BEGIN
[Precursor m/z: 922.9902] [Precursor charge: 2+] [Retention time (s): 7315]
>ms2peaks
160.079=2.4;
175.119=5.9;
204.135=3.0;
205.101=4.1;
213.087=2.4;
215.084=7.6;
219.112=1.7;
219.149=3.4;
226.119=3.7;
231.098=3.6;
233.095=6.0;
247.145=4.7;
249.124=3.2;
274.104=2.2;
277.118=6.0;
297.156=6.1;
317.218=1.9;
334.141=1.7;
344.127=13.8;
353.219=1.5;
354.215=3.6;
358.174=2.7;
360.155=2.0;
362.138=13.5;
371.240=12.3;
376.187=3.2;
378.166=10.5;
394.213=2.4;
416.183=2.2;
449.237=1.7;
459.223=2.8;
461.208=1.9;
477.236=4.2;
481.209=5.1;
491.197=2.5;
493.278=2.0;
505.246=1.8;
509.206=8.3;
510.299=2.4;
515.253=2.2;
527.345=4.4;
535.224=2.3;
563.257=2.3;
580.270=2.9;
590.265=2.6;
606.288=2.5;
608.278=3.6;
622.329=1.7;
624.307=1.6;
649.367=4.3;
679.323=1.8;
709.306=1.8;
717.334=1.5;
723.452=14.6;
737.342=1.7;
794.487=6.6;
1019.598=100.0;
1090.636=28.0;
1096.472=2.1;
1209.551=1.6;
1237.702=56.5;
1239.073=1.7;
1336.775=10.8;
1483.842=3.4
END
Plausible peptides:
1. MTEFVFAPQAPVGVPVR: secure
Mods: none
Chemical formula: C86H133N21O22S
Theoretical neutral mass: 1843.9655 Da
Cleavages seen: 10 of 16
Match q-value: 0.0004
Cleavage: one end was not made by the enzyme
Residues whose order the peaks leave open: M1-T2, P8-Q9, P11-V14, P15-V16
Explained peaks:
y10	1019.598
y12	1237.702
y11	1090.636
y7	723.452
b3-H2O	344.127
b3	362.138
y3	371.240
y13	1336.775
internal TEF	378.166
b4	509.206
b2-H2O	215.084
y8	794.487
internal APQ	297.156
b2	233.095
internal EF	277.118
y1	175.119
a4	481.209
internal FV	247.145
internal TEFV	477.236
a2	205.101
internal PQ	226.119
internal TE	231.098
y3-NH3	354.215
b5	608.278
y14	1483.842
internal FV-CO	219.149
internal EFV	376.187
internal EF-CO	249.124
internal EFV-H2O	358.174
b5-H2O	590.265
b4-H2O	491.197
y10^2	510.299
internal TE-H2O	213.087
internal FVF	394.213
internal TEF-H2O	360.155
internal PQAPV	493.278
internal FA	219.112
a3	334.141
internal PVGV	353.219

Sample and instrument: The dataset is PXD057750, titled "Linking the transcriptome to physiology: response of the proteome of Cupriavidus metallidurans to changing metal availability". The material is from Cupriavidus metallidurans CH34. The sample: medium: Tris-buffered mineral salt medium with sodium gluconate. Digestion: trypsin. MS2 spectra: HCD, acquired on Orbitrap Exploris 480.